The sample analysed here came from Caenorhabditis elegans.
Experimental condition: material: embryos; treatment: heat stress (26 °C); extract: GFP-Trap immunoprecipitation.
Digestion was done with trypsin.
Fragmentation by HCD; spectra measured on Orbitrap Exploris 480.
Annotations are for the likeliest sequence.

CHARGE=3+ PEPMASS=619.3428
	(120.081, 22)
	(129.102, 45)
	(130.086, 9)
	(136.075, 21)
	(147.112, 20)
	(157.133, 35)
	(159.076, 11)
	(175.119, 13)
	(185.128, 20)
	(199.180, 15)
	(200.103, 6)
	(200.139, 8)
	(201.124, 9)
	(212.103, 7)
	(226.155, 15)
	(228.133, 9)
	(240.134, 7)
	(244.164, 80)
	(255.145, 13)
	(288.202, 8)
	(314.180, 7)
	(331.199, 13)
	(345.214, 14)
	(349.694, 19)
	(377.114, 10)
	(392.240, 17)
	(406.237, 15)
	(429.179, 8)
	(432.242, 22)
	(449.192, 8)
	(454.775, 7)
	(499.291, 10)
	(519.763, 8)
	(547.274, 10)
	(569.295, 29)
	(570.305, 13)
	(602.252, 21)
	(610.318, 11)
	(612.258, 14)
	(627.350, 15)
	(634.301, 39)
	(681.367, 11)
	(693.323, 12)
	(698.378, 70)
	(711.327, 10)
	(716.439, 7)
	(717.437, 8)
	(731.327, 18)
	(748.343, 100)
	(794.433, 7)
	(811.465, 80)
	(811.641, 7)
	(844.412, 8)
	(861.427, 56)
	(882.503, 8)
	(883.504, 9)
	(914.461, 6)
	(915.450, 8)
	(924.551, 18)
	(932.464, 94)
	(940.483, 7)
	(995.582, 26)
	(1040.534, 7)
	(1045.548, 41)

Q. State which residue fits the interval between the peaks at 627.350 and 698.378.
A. That is a gap of 71.028, so it matches alanine (A) (residue mass 71.037).

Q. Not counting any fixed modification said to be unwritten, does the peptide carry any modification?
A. No.

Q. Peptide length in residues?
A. The peptide has 18 residues.

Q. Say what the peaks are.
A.
y1: 147.112
y2: 244.164
y3: 331.199
y4: 432.242
y5: 547.274
y6: 634.301
y7: 748.343
y8: 861.427
y9: 932.464
y10: 1045.548
b5: 499.291
b6: 627.350
b6(2+): 314.180
b7: 698.378
b7(2+): 349.694
b8: 811.465
b8(2+): 406.237
b9: 924.551
b10: 995.582
y1-H2O: 129.102
y1-NH3: 130.086
y2-H2O: 226.155
y7-NH3: 731.327
y8-NH3: 844.412
y9-H2O: 914.461
y9-NH3: 915.450
b6-NH3: 610.318
b8-NH3: 794.433
int(AL-CO): 157.133
int(AL): 185.128
int(AQ): 200.103
int(IN-CO): 200.139
int(IN): 228.133

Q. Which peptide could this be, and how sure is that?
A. {"IKDAAQALIAINSDTSPK": "99%"}

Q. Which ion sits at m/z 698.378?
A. m/z 698.378 is assigned as b7, that is, the first 7 residues (IKDAAQA), charge 1+.

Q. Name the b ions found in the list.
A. b5, b6, b7, b8, b9 and b10.